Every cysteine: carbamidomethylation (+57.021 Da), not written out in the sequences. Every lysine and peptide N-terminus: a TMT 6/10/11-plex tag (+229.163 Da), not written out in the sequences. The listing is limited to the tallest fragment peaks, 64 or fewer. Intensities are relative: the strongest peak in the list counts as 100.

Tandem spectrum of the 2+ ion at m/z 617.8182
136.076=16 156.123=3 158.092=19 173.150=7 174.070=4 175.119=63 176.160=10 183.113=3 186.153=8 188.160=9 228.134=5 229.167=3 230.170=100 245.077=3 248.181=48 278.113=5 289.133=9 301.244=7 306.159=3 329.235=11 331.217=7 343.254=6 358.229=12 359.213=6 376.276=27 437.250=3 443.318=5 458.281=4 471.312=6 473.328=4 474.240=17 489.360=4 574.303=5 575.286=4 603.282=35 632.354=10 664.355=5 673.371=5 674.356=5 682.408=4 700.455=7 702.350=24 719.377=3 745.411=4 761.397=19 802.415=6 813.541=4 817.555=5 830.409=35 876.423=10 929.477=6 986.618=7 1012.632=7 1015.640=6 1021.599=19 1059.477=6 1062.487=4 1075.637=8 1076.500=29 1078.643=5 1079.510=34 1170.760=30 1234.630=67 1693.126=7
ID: EDEVQVMR
Probability: 99%
Also possible: -
Mods: only the fixed ones
Calculated mass: 1233.6226 Da
Precursor error: -0.6 ppm
Matched intensity: 51%
Bond coverage: 7 of 7
Precursor neutral mass: 1233.622 Da
Fragment annotation:
136.076=16 [?] 156.123=3 [?] 158.092=19 [y_1-NH3] 173.150=7 [?] 174.070=4 [?] 175.119=63 [y_1] 176.160=10 [?] 183.113=3 [?] 186.153=8 [?] 188.160=9 [?] 228.134=5 [?] 229.167=3 [?] 230.170=100 [intact tag] 245.077=3 [?] 248.181=48 [?] 278.113=5 [?] 289.133=9 [y_2-NH3] 301.244=7 [?] 306.159=3 [y_2] 329.235=11 [?] 331.217=7 [a_1] 343.254=6 [?] 358.229=12 [?] 359.213=6 [b_1] 376.276=27 [?] 437.250=3 [?] 443.318=5 [?] 458.281=4 [?] 471.312=6 [?] 473.328=4 [?] 474.240=17 [b_2] 489.360=4 [?] 574.303=5 [?] 575.286=4 [a_3] 603.282=35 [b_3] 632.354=10 [y_5] 664.355=5 [?] 673.371=5 [?] 674.356=5 [a_4] 682.408=4 [?] 700.455=7 [?] 702.350=24 [b_4] 719.377=3 [?] 745.411=4 [?] 761.397=19 [y_6] 802.415=6 [a_5] 813.541=4 [?] 817.555=5 [?] 830.409=35 [b_5] 876.423=10 [y_7] 929.477=6 [b_6] 986.618=7 [?] 1012.632=7 [?] 1015.640=6 [?] 1021.599=19 [?] 1059.477=6 [?] 1062.487=4 [?] 1075.637=8 [?] 1076.500=29 [?] 1078.643=5 [?] 1079.510=34 [?] 1170.760=30 [?] 1234.630=67 [p] 1693.126=7 [?]

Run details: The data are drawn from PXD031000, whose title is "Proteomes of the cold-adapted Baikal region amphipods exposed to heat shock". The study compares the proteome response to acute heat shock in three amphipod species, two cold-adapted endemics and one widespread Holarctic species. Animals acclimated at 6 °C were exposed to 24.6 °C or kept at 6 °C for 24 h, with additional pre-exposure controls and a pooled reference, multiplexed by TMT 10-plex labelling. Conditions of this sample: organism: Eulimnogammarus cyaneus; material: whole body; mixed conditions: heat shock (24.6 °C, 24 h), control 6 °C before and after exposition, pooled reference. Protease used: trypsin. Mass spectrometer used: Q Exactive. Where isotope peaks gave a fragment's charge, it was converted to its singly charged m/z.